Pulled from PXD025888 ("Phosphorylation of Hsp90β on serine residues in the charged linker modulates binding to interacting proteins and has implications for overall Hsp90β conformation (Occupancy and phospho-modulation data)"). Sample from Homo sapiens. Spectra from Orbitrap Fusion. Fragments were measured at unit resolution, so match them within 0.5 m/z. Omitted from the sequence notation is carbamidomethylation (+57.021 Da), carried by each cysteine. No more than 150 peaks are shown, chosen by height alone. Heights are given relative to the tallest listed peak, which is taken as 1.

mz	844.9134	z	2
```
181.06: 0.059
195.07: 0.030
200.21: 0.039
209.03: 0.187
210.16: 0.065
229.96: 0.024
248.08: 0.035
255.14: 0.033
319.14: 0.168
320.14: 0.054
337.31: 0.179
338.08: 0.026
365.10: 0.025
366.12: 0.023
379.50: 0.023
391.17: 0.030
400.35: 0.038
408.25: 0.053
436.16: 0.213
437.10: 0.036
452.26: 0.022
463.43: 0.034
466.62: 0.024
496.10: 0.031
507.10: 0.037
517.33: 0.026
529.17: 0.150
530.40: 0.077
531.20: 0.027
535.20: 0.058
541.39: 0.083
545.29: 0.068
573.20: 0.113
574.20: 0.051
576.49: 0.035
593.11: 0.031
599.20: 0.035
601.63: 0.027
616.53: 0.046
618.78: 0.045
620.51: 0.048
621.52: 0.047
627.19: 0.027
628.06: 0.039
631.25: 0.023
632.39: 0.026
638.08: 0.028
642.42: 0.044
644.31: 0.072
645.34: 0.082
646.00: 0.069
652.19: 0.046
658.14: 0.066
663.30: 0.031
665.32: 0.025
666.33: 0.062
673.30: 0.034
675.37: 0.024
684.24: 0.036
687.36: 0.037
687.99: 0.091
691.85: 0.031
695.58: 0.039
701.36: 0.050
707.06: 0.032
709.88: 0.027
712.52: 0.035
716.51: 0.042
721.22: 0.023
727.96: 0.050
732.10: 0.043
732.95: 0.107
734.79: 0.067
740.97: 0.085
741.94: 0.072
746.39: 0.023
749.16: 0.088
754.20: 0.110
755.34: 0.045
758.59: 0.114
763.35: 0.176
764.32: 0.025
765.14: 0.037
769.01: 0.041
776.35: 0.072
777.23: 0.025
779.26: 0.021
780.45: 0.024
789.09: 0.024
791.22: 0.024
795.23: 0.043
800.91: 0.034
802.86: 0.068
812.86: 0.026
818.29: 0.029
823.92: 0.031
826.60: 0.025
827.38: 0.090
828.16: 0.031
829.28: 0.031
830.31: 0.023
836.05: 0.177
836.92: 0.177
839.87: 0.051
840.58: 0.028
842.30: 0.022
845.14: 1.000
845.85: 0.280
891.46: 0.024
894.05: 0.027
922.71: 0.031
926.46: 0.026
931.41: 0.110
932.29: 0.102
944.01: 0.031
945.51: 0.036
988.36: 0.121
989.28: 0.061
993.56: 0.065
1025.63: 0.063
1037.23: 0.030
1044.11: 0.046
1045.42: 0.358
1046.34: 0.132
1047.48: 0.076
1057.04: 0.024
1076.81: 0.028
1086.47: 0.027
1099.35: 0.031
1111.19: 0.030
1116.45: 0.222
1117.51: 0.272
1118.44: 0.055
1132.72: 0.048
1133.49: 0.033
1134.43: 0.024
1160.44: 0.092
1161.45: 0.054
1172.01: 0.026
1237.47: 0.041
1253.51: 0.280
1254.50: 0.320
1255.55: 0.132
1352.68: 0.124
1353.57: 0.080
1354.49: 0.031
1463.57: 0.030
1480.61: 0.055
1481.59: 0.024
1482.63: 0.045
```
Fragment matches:
  529.17 y4
  666.33 y5
  763.35 y6
  931.41 y8
  988.36 y9
  1045.42 y10
  1116.45 y11
  1253.51 y12
  1352.68 y13
  1480.61 y14
  740.97 y14++
  776.35 y15++
  209.03 b2
  436.16 b4
  573.20 b5
  644.31 b6
  701.36 b7
  926.46 b10
  1160.44 b12
  319.14 b3-H2O
  627.19 b6-NH3
  684.24 b7-NH3
  181.06 a2
  408.25 a4
  545.29 a5
  673.30 a7
  836.05 prec-H2O++
  437.10 b4 isotope
  574.20 b5 isotope
  764.32 y6 isotope
  989.28 y9 isotope
  1046.34 y10 isotope
  1161.45 b12 isotope
  1353.57 y13 isotope
  1481.59 y14 isotope
Best candidate: HAQVHAGGPAPHPCPR - 99%
PTMs: only the fixed ones; Mass error: +0.5 ppm; Explained intensity: 35%; Backbone bonds with an ion: 11 of 15; Protein match: Zinc finger protein 579 (ZNF579, Q8NAF0); Position in protein: 430-445; Protein's organism: Homo sapiens; Neutral mass: 1687.812 Da; Order taken from the database: P9-A10, P13-R16